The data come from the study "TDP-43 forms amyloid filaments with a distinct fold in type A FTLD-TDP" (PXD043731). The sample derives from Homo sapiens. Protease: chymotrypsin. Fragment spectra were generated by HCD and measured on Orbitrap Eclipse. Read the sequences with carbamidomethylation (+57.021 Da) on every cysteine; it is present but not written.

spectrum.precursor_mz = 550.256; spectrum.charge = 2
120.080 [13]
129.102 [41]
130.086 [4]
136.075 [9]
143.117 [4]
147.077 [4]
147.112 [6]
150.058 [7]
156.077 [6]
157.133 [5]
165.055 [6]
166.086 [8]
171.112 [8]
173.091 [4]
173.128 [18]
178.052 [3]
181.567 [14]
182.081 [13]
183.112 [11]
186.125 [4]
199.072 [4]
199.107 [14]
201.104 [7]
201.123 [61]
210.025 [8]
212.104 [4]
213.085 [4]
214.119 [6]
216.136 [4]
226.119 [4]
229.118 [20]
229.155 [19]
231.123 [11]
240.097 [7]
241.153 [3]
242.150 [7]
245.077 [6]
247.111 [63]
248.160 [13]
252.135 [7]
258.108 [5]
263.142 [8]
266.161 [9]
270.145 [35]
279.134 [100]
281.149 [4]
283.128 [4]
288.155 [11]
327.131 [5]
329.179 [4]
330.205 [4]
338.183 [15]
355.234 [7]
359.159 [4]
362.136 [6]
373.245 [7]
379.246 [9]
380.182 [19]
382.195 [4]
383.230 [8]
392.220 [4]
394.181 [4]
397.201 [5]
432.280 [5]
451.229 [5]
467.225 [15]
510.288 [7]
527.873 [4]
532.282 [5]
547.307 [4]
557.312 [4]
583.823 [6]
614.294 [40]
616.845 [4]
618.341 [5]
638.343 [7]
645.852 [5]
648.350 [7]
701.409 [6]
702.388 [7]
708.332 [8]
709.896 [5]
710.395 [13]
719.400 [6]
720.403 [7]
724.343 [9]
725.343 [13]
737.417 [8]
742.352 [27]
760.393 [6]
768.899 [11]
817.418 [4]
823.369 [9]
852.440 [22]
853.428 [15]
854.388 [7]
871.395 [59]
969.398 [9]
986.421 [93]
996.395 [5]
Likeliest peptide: IDEQFERY
Confidence: 0.99
Alternatives: none close
PTMs: none
Intensity explained: 32%
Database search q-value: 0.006
Source protein: Septin-2 (SEPTIN2, Q15019)
Protein positions: 122-129
Organism: Homo sapiens
Neutral mass: 1098.497 Da
Residues whose order the peaks leave open: none
Assigned peaks:
120.080	imm F
136.075	imm Y
182.081	y1
201.123	a2
229.118	b2
338.183	y2
467.225	y3
614.294	y4
724.343	y5-H2O
742.352	y5
871.395	y6
969.398	y7-NH3
986.421	y7